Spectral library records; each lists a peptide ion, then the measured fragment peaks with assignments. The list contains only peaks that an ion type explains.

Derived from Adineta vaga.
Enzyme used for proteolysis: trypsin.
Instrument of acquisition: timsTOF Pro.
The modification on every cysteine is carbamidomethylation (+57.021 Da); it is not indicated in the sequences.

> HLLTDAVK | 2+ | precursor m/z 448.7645
MZ = 223.153; intensity = 35; annotation = a2,
MZ = 246.180; intensity = 19; annotation = y2,
MZ = 288.119; intensity = 30; annotation = int. TDA,
MZ = 317.219; intensity = 16; annotation = y3,
MZ = 346.225; intensity = 22; annotation = b3-H2O,
MZ = 364.237; intensity = 25; annotation = b3,
MZ = 401.202; intensity = 25; annotation = int. LTDA,
MZ = 414.240; intensity = 15; annotation = y4-H2O,
MZ = 432.249; intensity = 25; annotation = y4,
MZ = 533.291; intensity = 29; annotation = y5,
MZ = 580.313; intensity = 100; annotation = b5,
MZ = 633.331; intensity = 14; annotation = b6-H2O,
MZ = 646.378; intensity = 97; annotation = y6,
MZ = 651.351; intensity = 53; annotation = b6,
MZ = 759.463; intensity = 51; annotation = y7
Confidence: 99%

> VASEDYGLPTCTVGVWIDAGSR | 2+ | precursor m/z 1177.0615
MZ = 319.175; intensity = 4; annotation = y3,
MZ = 387.184; intensity = 3; annotation = b4,
MZ = 390.212; intensity = 10; annotation = y4,
MZ = 502.216; intensity = 7; annotation = b5,
MZ = 505.238; intensity = 18; annotation = y5,
MZ = 618.319; intensity = 15; annotation = y6,
MZ = 637.284; intensity = 12; annotation = a6,
MZ = 647.259; intensity = 6; annotation = b6-H2O,
MZ = 665.280; intensity = 16; annotation = b6,
MZ = 704.289; intensity = 10; annotation = b7-H2O,
MZ = 722.301; intensity = 26; annotation = b7,
MZ = 804.401; intensity = 60; annotation = y7,
MZ = 807.392; intensity = 25; annotation = a8,
MZ = 817.371; intensity = 28; annotation = b8-H2O,
MZ = 835.382; intensity = 100; annotation = b8,
MZ = 926.459; intensity = 3; annotation = y17^2+,
MZ = 932.432; intensity = 3; annotation = b9,
MZ = 960.488; intensity = 20; annotation = y9,
MZ = 1033.480; intensity = 4; annotation = b10,
MZ = 1143.566; intensity = 4; annotation = y11-NH3,
MZ = 1168.560; intensity = 9; annotation = p-NH3^2+,
MZ = 1320.622; intensity = 7; annotation = y12,
MZ = 1393.634; intensity = 3; annotation = b13,
MZ = 1518.739; intensity = 19; annotation = y14
Confidence: 99%

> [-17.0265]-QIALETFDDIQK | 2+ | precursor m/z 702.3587
MZ = 388.254; intensity = 13; annotation = y3,
MZ = 409.240; intensity = 13; annotation = b4,
MZ = 479.178; intensity = 7; annotation = int. TFDD,
MZ = 493.195; intensity = 6; annotation = int. ETFD,
MZ = 538.288; intensity = 14; annotation = b5,
MZ = 581.791; intensity = 6; annotation = y10-NH3^2+,
MZ = 618.312; intensity = 36; annotation = y5,
MZ = 639.328; intensity = 8; annotation = b6,
MZ = 765.378; intensity = 50; annotation = y6,
MZ = 866.424; intensity = 100; annotation = y7,
MZ = 977.466; intensity = 19; annotation = y8-H2O,
MZ = 995.463; intensity = 71; annotation = y8,
MZ = 1108.562; intensity = 11; annotation = y9
Confidence: 99%